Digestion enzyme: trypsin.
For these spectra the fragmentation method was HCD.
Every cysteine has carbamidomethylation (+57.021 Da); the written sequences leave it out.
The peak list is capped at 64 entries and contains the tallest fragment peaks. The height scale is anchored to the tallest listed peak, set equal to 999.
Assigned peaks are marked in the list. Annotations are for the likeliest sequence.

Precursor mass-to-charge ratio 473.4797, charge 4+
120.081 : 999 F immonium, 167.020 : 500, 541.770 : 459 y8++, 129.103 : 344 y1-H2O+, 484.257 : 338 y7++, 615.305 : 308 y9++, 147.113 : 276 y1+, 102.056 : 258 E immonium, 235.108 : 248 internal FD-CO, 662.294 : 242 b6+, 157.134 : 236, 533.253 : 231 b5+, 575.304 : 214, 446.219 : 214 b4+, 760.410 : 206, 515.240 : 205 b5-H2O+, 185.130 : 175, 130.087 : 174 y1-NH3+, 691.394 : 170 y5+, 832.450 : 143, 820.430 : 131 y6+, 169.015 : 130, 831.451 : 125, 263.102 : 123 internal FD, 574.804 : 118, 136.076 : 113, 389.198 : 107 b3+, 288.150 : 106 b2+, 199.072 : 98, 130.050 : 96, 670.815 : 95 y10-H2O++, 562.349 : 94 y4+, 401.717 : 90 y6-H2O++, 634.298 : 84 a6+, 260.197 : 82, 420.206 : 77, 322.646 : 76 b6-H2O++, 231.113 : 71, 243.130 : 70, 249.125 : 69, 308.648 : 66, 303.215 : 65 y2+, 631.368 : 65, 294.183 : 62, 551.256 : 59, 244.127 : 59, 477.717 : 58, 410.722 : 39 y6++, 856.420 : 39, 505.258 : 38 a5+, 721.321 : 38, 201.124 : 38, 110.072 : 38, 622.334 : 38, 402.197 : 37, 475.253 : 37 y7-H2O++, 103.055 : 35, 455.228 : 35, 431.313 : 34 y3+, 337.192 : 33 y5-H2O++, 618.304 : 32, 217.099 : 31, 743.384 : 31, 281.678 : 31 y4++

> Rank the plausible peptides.
RMTGSEFDFEEMKRK, 0.99

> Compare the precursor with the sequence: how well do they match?
Against the calculated m/z of 473.4764, the error is +7.0 ppm.

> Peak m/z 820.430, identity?
m/z 820.430 represents y6+, namely the last 6 residues (EEMKRK), charge 1+.